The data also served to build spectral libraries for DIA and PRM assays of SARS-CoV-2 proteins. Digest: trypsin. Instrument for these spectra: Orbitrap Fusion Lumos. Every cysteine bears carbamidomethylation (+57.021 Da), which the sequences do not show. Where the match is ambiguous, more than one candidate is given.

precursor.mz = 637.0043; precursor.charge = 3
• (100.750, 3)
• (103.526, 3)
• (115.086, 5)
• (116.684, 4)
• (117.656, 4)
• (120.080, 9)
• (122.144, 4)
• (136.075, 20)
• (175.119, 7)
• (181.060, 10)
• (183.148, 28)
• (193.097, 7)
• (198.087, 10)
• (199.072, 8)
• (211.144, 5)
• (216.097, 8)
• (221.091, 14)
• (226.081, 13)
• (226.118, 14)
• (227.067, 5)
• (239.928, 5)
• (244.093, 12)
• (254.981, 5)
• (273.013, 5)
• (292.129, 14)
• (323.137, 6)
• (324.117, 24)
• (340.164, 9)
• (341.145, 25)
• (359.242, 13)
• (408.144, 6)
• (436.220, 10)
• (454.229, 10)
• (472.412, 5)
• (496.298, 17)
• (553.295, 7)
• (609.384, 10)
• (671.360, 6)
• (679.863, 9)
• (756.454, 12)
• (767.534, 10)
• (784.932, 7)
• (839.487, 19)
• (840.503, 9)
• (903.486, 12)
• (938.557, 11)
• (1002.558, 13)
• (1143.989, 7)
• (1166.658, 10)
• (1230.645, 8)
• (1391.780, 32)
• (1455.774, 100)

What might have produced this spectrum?
QDPLPQDLVM(ox)FLHALR
Est. probability: 99%

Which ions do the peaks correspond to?
- 120.08: imm. F
- 175.12: y1
- 183.15: internal-PL-CO
- 211.14: internal-PL
- 216.10: a2
- 226.08: b2-H2O
- 226.12: internal-PQ
- 227.07: b2-NH3
- 244.09: b2
- 323.14: b3-H2O
- 324.12: b3-NH3
- 341.15: b3
- 359.24: y3
- 436.22: b4-H2O
- 454.23: b4
- 496.30: y4
- 553.30: internal-PQDLV
- 609.38: y5
- 671.36: y11-NH3^2
- 679.86: y11^2
- 756.45: y6
- 784.93: y13^2
- 839.49: y7-CH4SO
- 903.49: y7
- 938.56: y8-CH4SO
- 1002.56: y8
- 1166.66: y10-CH4SO
- 1391.78: y12-CH4SO
- 1455.77: y12

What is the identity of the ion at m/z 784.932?
m/z 784.932 represents y13^2, namely the last 13 residues (LPQDLVMFLHALR), charge 2+.

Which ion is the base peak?
Ion: y12. m/z: 1455.774. Corresponds to the last 12 residues (PQDLVMFLHALR), charge 1+.

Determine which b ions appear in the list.
b2, b3 and b4.

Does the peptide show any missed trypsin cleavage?
Missed sites: 0.